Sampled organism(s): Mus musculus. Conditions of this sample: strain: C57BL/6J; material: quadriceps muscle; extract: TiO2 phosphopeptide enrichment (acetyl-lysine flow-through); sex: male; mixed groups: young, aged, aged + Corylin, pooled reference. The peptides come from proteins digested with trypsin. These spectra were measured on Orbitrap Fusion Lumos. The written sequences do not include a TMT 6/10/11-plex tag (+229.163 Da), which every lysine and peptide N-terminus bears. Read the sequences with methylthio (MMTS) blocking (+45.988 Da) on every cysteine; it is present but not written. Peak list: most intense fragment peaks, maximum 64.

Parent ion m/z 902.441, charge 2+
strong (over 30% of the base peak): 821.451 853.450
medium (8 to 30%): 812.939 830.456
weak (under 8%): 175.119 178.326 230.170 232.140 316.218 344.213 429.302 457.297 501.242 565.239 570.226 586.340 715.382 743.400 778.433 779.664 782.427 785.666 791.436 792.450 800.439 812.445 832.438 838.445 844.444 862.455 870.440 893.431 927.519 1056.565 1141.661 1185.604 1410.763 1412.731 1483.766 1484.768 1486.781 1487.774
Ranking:
1. NIEEKS(ph)GM(ox)EGR (confident, 99%)
Formula: C65[13C]8H125N18[15N]2O28PS
Theoretical neutral mass: 1802.8640 Da
Cleavages seen: 7 of 10
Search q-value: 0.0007
From protein: Troponin I, fast skeletal muscle (Tnni2, P13412)
Organism: Mus musculus
Neutral mass: 1802.867 Da
Interpreted peaks:
175.119 → y1
230.170 → cleaved tag
232.140 → y2
316.218 → a1
344.213 → b1
429.302 → a2
457.297 → b2
501.242 → y5-64
565.239 → y5
586.340 → b3
715.382 → b4
853.450 → prec-98^2
870.440 → prec-64^2
893.431 → prec-18^2
1141.661 → b6-98